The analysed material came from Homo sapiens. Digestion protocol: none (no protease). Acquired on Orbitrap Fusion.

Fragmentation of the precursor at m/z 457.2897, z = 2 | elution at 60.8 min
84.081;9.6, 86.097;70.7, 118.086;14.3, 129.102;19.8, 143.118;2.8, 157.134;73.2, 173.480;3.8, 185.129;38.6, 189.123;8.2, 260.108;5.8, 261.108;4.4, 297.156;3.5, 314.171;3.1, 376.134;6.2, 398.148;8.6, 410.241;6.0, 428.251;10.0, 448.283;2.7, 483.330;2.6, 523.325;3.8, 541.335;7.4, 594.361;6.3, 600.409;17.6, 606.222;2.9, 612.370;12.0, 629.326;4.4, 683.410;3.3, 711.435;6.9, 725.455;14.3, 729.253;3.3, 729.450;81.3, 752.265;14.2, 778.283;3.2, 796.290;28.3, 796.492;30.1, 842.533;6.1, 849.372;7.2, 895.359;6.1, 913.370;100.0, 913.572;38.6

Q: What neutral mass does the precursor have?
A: 912.565 Da, i.e. (m/z − 1.00728) × 2.

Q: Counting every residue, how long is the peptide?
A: 9 amino acid residues.

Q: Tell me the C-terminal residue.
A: Valine (V).

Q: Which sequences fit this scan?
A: ALEGKILAV - confident

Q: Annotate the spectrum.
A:
118.086,y1
189.123,y2
600.409,y6
729.450,y7
842.533,y8
185.129,b2
314.171,b3
612.370,b6
725.455,b7
796.492,b8
711.435,y7-H2O
594.361,b6-H2O
157.134,a2
448.283,p-H2O²⁺
913.572,p
428.251,int. LEGK
84.081,immonium K-NH3
86.097,immonium L/I

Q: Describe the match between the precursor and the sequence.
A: A theoretical m/z of 457.2895 puts the error at +0.5 ppm.